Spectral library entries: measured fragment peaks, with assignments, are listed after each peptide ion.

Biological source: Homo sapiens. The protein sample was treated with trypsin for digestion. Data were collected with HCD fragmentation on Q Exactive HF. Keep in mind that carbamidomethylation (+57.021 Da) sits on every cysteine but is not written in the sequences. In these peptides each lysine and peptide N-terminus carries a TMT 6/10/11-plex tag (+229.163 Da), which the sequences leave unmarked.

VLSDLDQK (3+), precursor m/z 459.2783
110.072(0.08)
120.081(0.07)
132.081(0.07)
133.061(0.07)
136.076(0.07)
149.045(0.07)
159.092(0.50)
167.056(0.16)
187.087(0.08)
209.276(0.10)
225.043(0.27)
230.170(0.66) [tag ion]
230.177(0.32)
234.170(0.06)
239.095(0.18)
271.660(0.08)
299.062(0.17)
301.244(0.20) [a(1)+]
329.238(0.41) [b(1)+]
376.276(0.65) [y(1)+]
384.296(0.33)
416.241(0.57)
442.322(0.23) [b(2)+]
467.333(0.56)
487.308(0.28) [y(2)-NH3+]
504.334(0.28) [y(2)+]
511.344(0.11) [b(3)-H2O+]
517.289(0.27)
529.355(0.12) [b(3)+]
531.332(0.17)
545.283(0.53)
572.397(0.09)
580.418(0.10)
614.371(0.07)
619.361(0.13) [y(3)+]
626.371(0.07) [b(4)-H2O+]
644.382(1.00) [b(4)+]
665.469(0.08)
703.367(0.14)
731.362(0.11)
Confidence in the match: 99%

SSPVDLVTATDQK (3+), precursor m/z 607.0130
110.072(0.02)
145.097(0.05) [internal-TA-CO]
173.092(0.04) [internal-TA]
173.150(0.02)
183.113(0.04) [internal-VT-H2O]
201.123(0.06) [internal-VT]
217.082(0.02) [internal-TD]
229.118(0.01) [internal-DL]
230.170(0.18) [tag ion]
230.177(0.02)
237.150(0.08)
244.158(0.02) [y(2)-NH3++]
251.147(0.06)
296.197(0.02)
312.155(0.03) [internal-PVD]
317.202(0.04) [b(1)+]
358.195(0.03)
376.239(0.02) [a(2)+]
376.276(0.15) [y(1)+]
386.224(0.02) [b(2)-H2O+]
404.234(0.16) [b(2)+]
414.737(0.03)
486.324(0.03) [y(2)-H2O+]
487.308(0.10) [y(2)-NH3+]
504.334(0.24) [y(2)+]
506.318(0.01)
572.361(0.04) [a(4)+]
600.355(0.09) [b(4)+]
617.382(0.02)
619.361(0.09) [y(3)+]
643.398(0.03)
714.379(0.03)
715.382(1.00) [b(5)+]
720.409(0.11) [y(4)+]
791.446(0.05) [y(5)+]
800.472(0.02) [a(6)+]
828.467(0.24) [b(6)+]
874.483(0.02) [y(6)-H2O+]
892.494(0.06) [y(6)+]
927.536(0.03) [b(7)+]
Confidence in the match: 99%

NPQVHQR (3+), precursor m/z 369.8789
110.072(0.43) [imm H]
112.087(0.06) [imm R-NH3]
115.087(0.12)
116.071(0.05)
155.093(0.04)
158.092(0.06) [y(1)-NH3+]
175.119(0.33) [y(1)+]
184.628(0.07)
198.626(0.13)
208.897(0.08)
220.622(0.11) [y(3)++]
221.136(0.10)
226.118(0.09) [internal-PQ]
230.170(0.33) [tag ion]
237.134(0.06) [internal-VH]
249.098(0.05)
258.156(0.06)
266.125(0.07) [internal-HQ]
268.140(0.07)
286.151(0.12) [y(2)-NH3+]
299.191(0.06)
303.177(0.24) [y(2)+]
315.182(0.09)
316.218(0.17) [a(1)+]
343.209(0.04)
344.213(1.00) [b(1)+]
348.203(0.05)
365.193(0.06) [internal-QVH]
379.230(0.05)
405.199(0.05)
414.245(0.04)
423.210(0.07) [y(3)-NH3+]
440.236(0.33) [y(3)+]
441.265(0.08) [b(2)+]
458.292(0.33)
539.305(0.18) [y(4)+]
541.330(0.08) [a(3)+]
569.325(0.17) [b(3)+]
650.337(0.05) [y(5)-NH3+]
667.364(0.04) [y(5)+]
Confidence in the match: 99%